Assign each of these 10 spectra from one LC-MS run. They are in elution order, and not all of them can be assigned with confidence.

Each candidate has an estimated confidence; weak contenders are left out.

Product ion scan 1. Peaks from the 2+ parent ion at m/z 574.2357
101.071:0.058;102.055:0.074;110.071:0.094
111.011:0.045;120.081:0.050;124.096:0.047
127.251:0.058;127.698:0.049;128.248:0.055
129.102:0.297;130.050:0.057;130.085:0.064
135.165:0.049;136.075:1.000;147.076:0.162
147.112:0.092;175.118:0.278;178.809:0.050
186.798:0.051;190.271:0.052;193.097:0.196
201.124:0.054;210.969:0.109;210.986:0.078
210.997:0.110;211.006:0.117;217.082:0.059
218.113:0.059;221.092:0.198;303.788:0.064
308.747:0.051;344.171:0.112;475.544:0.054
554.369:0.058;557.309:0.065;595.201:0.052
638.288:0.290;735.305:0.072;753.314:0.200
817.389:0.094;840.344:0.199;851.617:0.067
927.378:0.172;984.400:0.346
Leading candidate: YGSSN[Deamidated]GYQDR
Match confidence: confident, 99%
Next best: -
Modifications: deamidation on N5
Bond coverage: 6 of 9
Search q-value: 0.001
Matched peaks: imm(Y) at 136.075, y9 at 984.400, y5 at 638.288, y1 at 175.118, y6 at 753.314, y7 at 840.344, b2 at 221.092, a2 at 193.097, y8 at 927.378, y6-18 at 735.305, imm(Q) at 101.071

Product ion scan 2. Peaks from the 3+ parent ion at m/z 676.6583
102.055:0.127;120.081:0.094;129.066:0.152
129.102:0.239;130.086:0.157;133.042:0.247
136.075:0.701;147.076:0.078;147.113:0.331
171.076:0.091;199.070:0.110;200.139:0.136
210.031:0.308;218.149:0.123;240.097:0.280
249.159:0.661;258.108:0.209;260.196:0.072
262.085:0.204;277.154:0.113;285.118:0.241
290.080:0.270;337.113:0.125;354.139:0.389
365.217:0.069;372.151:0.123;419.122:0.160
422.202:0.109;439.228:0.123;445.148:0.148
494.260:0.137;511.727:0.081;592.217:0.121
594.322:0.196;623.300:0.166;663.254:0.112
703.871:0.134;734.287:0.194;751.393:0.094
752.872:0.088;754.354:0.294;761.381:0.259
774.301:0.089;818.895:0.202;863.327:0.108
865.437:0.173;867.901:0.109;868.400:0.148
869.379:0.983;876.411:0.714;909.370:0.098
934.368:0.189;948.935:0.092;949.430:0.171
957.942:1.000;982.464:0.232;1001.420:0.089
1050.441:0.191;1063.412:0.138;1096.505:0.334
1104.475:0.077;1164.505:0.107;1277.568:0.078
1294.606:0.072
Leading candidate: unidentified

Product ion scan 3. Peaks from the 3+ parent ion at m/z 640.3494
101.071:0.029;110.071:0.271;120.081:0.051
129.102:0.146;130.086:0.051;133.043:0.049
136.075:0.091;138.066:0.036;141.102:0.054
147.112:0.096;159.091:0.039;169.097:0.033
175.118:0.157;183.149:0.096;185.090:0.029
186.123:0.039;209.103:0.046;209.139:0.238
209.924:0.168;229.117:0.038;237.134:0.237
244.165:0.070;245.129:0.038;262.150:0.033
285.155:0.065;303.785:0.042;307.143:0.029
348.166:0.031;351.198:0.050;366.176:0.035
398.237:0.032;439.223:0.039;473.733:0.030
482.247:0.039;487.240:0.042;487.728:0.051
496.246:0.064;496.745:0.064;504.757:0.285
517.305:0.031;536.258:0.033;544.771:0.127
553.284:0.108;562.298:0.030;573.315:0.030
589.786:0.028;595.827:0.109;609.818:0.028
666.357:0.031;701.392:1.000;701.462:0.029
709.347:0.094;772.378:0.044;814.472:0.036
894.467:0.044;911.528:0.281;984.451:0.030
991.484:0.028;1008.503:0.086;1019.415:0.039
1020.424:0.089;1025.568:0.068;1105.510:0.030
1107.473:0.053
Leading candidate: HVETLEK[Carbamidomethyl]NPLPSAGTLR
Match confidence: likely, 75%
Next best: something else - unlikely, 25%
Matched peaks: y7 at 701.392, b8^2 at 504.757, y9 at 911.528, imm(H) at 110.071, a2 at 209.139, b2 at 237.134, y1 at 175.118, b9-17^2 at 544.771, b9^2 at 553.284, b6 at 709.347, b8 at 1008.503, y10 at 1025.568, b8-17^2 M+1 at 496.745, b8-17^2 at 496.246, y7^2 at 351.198, b7 at 894.467, y3-18^2 at 186.123, b7-17^2 at 439.223, int. VE at 229.117, y8 at 814.472, b3 at 366.176, y5 at 517.305, b3-18 at 348.166, b5-18 at 562.298, int. PS at 185.090, b8-17 at 991.484, b10^2 at 609.818

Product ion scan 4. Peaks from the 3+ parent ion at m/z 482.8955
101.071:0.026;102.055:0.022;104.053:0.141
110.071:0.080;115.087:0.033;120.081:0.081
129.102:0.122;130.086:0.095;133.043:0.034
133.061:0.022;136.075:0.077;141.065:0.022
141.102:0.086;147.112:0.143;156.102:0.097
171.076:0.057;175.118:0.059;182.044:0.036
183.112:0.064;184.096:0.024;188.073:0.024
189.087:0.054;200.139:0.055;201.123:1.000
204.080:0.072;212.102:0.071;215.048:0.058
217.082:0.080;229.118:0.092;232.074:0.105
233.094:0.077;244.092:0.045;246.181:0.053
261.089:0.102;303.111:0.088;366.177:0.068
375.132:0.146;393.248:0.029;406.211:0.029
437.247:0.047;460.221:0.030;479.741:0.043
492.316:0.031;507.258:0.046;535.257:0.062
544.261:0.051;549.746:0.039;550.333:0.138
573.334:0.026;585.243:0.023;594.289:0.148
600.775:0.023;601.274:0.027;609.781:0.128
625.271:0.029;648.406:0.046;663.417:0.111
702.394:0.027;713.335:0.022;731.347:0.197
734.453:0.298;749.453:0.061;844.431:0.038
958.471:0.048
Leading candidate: DIMENIHSTC[Carbamidomethyl]VK
Match confidence: confident, 99%
Next best: -
Modifications: carbamidomethylation on C10
Bond coverage: 10 of 11
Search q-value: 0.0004
Matched peaks: a2 at 201.123, y6 at 731.347, y5 at 594.289, int. MEN at 375.132, y1 at 147.112, imm(M) at 104.053, y10^2 at 609.781, y1-18 at 129.102, int. ME at 261.089, y1-17 at 130.086, b2 at 229.118, imm(H) at 110.071, int. ME-28 at 233.094, y6^2 at 366.177, y9-18^2 at 535.257, int. ST-18 at 171.076, int. ST at 189.087, y2 at 246.181, y9^2 at 544.261, y8 at 958.471, y4 at 507.258, int. EN at 244.092, y8^2 at 479.741, y7 at 844.431, imm(C(cam)) at 133.043, y3 at 406.211, y10-17^2 at 601.274, y10-18^2 at 600.775, imm(E) at 102.055, y6-18 at 713.335

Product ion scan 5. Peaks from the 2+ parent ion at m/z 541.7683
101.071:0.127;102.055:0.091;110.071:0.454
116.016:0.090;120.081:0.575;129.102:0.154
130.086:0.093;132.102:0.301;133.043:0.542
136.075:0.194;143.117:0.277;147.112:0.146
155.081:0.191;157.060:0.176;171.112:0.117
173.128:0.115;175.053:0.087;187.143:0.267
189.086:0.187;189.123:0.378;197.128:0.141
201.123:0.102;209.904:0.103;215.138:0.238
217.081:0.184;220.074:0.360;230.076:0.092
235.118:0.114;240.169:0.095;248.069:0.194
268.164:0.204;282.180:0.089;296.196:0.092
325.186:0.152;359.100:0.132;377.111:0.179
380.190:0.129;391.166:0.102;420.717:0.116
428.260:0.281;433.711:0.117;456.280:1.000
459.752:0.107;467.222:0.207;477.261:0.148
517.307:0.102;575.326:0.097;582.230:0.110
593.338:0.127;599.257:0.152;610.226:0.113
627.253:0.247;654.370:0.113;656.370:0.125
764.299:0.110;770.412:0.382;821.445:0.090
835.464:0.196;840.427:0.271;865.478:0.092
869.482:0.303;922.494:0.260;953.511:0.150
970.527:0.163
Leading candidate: C[Carbamidomethyl]SELHPGLGL
Match confidence: confident, 99%
Next best: -
Modifications: carbamidomethylation on C1
Bond coverage: 8 of 9
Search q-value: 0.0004
Matched peaks: y5 at 456.280, a1 at 133.043, imm(H) at 110.071, y2 at 189.123, a2 at 220.074, y1 at 132.102, y9 at 922.494, b5 at 627.253, int. SELH at 467.222, int. PGL at 268.164, y8 at 835.464, b2 at 248.069, b3 at 377.111, a5 at 599.257, int. PGLG at 325.186, b3-18 at 359.100, int. ELH at 380.190, y6 at 593.338, y2-18 at 171.112, b7^2 at 391.166, imm(E) at 102.055

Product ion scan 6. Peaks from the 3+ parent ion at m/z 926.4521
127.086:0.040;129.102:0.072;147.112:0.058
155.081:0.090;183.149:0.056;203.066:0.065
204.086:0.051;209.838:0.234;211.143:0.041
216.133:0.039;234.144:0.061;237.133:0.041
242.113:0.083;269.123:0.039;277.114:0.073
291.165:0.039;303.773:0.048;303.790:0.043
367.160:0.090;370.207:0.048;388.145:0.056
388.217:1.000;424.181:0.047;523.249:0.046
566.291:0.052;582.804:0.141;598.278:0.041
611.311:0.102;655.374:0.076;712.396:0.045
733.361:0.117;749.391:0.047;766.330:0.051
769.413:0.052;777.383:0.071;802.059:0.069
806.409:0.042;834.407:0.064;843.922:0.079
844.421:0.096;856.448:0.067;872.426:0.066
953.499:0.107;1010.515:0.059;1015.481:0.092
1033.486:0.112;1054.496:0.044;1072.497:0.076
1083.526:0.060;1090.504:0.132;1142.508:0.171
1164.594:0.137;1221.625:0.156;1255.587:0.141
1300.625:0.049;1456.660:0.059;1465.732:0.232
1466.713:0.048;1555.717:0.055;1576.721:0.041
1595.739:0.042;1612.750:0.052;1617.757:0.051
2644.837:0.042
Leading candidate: GPSGPP[Oxidation]GSNGPLGPPGDVGPGGPSGGPGLPGSK
Match confidence: possible, 60%
Next best: something else - possible, 40%
Matched peaks: y4 at 388.217, y15 at 1221.625, y14^2 at 582.804, y14 at 1164.594, y11 at 953.499, y15^2 at 611.311, y20^2 M+1 at 844.421, int. PPGD at 367.160, b2 at 155.081, b3 at 242.113, y20^2 at 843.922, y7 at 655.374, y1-18 at 129.102, y10 at 856.448, y21^2 at 872.426, y2 at 234.144, y12 at 1010.515, y1 at 147.112, int. PL-28 at 183.149, y9 at 769.413, y4-18 at 370.207, int. PPGDVG at 523.249, y8 at 712.396, b19-18 at 1595.739, int. PL at 211.143, a2 at 127.086, int. NGP at 269.123, y3 at 291.165, y2-18 at 216.133

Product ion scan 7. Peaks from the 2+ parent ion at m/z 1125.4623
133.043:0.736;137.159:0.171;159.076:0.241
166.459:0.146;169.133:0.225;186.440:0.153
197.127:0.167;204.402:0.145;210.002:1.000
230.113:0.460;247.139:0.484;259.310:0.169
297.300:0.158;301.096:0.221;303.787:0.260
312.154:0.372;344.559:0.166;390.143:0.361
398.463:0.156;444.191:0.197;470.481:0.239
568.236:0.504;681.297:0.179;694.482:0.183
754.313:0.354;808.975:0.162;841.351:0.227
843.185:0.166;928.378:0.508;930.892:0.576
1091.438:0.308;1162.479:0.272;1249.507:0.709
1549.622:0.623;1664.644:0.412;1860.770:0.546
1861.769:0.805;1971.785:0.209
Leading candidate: SAAC[Carbamidomethyl]PVDGGWSAYSSWSSC[Carbamidomethyl]SK
Match confidence: confident, 99%
Next best: -
Modifications: carbamidomethylation on C4 and carbamidomethylation on C19
Bond coverage: 12 of 20
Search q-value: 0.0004
Matched peaks: y17 M+1 at 1861.769, imm(C(cam)) at 133.043, y11 at 1249.507, y14 at 1549.622, y17^2 at 930.892, y17 at 1860.770, y8 at 928.378, y5 at 568.236, b3 at 230.113, y15 at 1664.644, int. PVD at 312.154, b4 at 390.143, y6 at 754.313, y9 at 1091.438, y10 at 1162.479, b2 at 159.076, y7 at 841.351, int. PV-28 at 169.133, int. PV at 197.127

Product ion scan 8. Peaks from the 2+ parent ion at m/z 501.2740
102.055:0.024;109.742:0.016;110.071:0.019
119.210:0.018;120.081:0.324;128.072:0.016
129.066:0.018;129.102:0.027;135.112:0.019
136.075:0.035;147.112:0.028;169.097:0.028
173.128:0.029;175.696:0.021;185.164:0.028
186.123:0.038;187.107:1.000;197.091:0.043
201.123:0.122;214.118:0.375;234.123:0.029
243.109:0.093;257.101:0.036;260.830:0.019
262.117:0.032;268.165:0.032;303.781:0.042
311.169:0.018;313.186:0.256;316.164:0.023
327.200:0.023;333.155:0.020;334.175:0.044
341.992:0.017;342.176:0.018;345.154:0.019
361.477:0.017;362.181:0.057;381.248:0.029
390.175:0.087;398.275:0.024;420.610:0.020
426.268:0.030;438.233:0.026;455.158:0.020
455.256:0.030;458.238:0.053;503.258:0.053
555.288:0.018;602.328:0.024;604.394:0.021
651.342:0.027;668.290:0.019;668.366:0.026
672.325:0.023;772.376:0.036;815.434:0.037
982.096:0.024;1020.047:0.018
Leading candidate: VNVIGANFPA
Match confidence: confident, 98%
Next best: -
Modifications: none
Bond coverage: 5 of 9
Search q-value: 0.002
Matched peaks: y2 at 187.107, b2 at 214.118, imm(F) at 120.081, b3 at 313.186, int. GAN at 243.109, int. GANF at 390.175, y3 at 334.175, b2-17 at 197.091, a2 at 186.123, b8 at 815.434, int. NF at 262.117, b4 at 426.268, int. NF-28 at 234.123, y2-18 at 169.097, b7-17 at 651.342, b7 at 668.366, a4 at 398.275, y7-17 at 672.325, int. NVI at 327.200, y3-18 at 316.164, int. ANF at 333.155, int. GA at 129.066

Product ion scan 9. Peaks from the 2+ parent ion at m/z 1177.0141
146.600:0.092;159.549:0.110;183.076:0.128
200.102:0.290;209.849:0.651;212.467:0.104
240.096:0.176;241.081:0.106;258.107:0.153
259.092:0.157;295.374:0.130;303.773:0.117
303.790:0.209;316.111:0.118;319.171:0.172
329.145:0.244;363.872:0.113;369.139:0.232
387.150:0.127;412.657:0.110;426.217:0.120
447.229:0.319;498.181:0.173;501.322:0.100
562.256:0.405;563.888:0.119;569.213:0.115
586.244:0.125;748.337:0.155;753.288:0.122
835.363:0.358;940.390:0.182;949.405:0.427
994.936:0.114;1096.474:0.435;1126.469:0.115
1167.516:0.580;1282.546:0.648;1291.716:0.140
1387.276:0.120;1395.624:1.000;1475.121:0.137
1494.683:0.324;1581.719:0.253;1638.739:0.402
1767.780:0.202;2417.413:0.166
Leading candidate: AQEQEEGSVLDAFNSWDQSGR
Match confidence: confident, 99%
Next best: -
Modifications: none
Bond coverage: 16 of 20
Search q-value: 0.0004
Matched peaks: y12 at 1395.624, y11 at 1282.546, y10 at 1167.516, y9 at 1096.474, y8 at 949.405, y5 at 562.256, y15 at 1638.739, y7 at 835.363, y13 at 1494.683, y4 at 447.229, b2 at 200.102, y14 at 1581.719, b3 at 329.145, int. EQE-18 at 369.139, y16 at 1767.780, b9-18 at 940.390, int. QE-18 at 240.096, y3 at 319.171, int. EE at 259.092, y6 at 748.337, int. QE at 258.107, b2-17 at 183.076, int. EQE at 387.150, b5 at 586.244, int. EEG at 316.111, b5-17 at 569.213, int. EE-18 at 241.081

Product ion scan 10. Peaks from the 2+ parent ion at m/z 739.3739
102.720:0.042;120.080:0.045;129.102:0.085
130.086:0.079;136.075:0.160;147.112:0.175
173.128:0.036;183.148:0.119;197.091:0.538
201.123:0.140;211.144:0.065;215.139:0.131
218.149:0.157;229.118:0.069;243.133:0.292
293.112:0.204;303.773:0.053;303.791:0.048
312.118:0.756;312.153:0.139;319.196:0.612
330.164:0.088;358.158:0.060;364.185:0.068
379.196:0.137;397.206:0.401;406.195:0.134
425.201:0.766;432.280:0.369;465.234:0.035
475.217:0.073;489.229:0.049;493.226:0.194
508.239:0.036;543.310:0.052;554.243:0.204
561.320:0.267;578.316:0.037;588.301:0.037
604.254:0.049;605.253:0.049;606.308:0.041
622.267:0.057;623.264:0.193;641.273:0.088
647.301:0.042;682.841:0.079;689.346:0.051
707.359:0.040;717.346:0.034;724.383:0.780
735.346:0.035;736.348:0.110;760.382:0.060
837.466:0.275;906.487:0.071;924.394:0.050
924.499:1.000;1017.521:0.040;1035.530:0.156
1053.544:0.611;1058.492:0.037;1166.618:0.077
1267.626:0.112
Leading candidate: VN[Ammonia-loss]DLESLYEITAK
Match confidence: likely, 75%
Next best: something else - unlikely, 25%
Matched peaks: y8 at 924.499, y6 at 724.383, b4 at 425.201, b3 at 312.118, y3 at 319.196, y9 at 1053.544, b2 at 197.091, a4 at 397.206, y4 at 432.280, int. LE at 243.133, y7 at 837.466, y5 at 561.320, int. YE at 293.112, b5 at 554.243, int. ESLY at 493.226, b6-18 at 623.264, y1 at 147.112, imm(Y) at 136.075, y2 at 218.149, y9-18 at 1035.530, y2-17 at 201.123, int. LES-18 at 312.153, int. LYE at 406.195, int. IT at 215.139, b7-18 at 736.348, int. LES at 330.164, b6 at 641.273, y1-18 at 129.102, y1-17 at 130.086, y10 at 1166.618, y8-18 at 906.487, int. DL at 229.118, int. SLY at 364.185, int. DLE at 358.158, y5-18 at 543.310, y6-17 at 707.359

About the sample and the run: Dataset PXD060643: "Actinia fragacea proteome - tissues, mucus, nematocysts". Organism of origin: Actinia fragacea. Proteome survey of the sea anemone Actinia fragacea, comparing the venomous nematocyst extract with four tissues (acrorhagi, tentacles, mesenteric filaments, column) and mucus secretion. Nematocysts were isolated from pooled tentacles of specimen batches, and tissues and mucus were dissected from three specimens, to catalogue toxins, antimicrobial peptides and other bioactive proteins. Sample conditions: extract: SDT buffer protein extract, trypsin digest. The proteins underwent trypsin digestion. Fragment spectra were generated by HCD and measured on Q Exactive HF.